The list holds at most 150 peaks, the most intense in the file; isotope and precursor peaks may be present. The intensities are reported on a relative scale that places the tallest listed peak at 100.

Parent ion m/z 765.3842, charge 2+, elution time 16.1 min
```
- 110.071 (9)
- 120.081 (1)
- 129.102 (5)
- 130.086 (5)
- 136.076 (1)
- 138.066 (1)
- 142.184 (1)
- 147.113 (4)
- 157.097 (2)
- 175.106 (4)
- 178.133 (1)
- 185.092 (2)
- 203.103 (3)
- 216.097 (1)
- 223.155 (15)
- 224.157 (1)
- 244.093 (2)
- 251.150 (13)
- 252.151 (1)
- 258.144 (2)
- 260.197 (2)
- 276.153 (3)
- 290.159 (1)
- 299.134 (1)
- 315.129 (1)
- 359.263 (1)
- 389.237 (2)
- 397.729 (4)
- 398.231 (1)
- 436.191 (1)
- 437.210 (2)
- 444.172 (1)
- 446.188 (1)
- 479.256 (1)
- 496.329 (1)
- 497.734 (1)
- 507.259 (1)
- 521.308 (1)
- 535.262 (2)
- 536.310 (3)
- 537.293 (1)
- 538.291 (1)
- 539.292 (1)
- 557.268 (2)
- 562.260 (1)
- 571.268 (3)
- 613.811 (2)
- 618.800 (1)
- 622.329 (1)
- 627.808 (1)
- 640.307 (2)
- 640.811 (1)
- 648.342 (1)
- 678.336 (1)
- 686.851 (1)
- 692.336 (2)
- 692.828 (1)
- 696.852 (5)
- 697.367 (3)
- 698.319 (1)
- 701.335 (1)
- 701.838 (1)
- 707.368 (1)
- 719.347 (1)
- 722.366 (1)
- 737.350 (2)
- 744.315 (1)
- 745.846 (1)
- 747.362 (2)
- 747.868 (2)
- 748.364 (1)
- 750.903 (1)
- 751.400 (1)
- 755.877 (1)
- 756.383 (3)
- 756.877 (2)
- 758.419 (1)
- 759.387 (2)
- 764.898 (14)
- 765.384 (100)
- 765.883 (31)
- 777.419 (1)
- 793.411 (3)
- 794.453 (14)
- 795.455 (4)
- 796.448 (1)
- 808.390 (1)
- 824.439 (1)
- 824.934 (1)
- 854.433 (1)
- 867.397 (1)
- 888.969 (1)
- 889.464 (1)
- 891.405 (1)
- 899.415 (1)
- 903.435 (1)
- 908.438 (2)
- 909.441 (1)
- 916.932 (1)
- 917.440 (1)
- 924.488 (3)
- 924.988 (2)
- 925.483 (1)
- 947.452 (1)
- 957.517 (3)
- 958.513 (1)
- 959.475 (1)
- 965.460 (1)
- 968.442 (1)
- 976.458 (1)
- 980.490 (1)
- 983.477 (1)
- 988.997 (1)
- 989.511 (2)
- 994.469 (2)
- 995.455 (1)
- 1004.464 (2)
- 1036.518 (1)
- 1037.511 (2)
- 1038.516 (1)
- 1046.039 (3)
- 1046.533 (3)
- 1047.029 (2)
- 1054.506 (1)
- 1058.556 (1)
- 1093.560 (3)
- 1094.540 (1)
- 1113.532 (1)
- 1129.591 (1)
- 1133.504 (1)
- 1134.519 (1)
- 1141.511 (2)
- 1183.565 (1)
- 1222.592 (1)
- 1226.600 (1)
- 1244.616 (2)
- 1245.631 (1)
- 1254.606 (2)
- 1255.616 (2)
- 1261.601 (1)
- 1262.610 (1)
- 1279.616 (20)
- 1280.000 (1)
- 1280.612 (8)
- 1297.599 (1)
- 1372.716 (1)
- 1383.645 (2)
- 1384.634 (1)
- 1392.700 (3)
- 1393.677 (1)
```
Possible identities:
1. HIGEGKDAGEFLEK (prob. 0.99)
Calculated mass: 1528.7522 Da
Cleavages seen: 12 of 13
Source protein: Tryptophan synthase alpha chain (trpA, B2ULH0)
Position in protein: 245-258
Organism: Akkermansia muciniphila
Residues the ladder does not order: G9-E10
Fragment assignments: Imm-H (110.071) | Imm-F (120.081) | y1-H2O (129.102) | y1-NH3 (130.086) | y1 (147.113) | a2 (223.155) | a2 iso1 (224.157) | int(GEG) (244.093) | b2 (251.150) | b2 iso1 (252.151) | y2-H2O (258.144) | y2 (276.153) | b3-H2O (290.159) | y3 (389.237) | b4 (437.210) | b10(2+) (497.734) | y4 (536.310) | b11-H2O(2+) (562.260) | b11(2+) (571.268) | b12-H2O(2+) (618.800) | b6 (622.329) | b12(2+) (627.808) | y12(2+) (640.307) | y12(2+) iso1 (640.811) | b13(2+) (692.336) | y13(2+) (696.852) | b7-H2O (719.347) | y6 (722.366) | b7 (737.350) | precursor-H2O(2+) (756.383) | precursor(2+) (765.384) | precursor(2+) iso1 (765.883) | y7 (793.411) | b8 (808.390) | y8-NH3 (891.405) | y8 (908.438) | y8 iso1 (909.441) | b10-H2O (976.458) | b10 (994.469) | y9 (1036.518) | y10 (1093.560) | a11 (1113.532) | b11 (1141.511) | y11 (1222.592) | b12 (1254.606) | b12 iso1 (1255.616) | y12-H2O (1261.601) | y12-H2O iso1 (1262.610) | y12 (1279.616) | y12 iso1 (1280.612) | b13 (1383.645) | y13 (1392.700)

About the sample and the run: The sample was taken from Akkermansia muciniphila ATCC BAA-835. The peptides come from proteins digested with trypsin. The mass spectrometer used was Orbitrap Exploris 480, with HCD as the fragmentation method.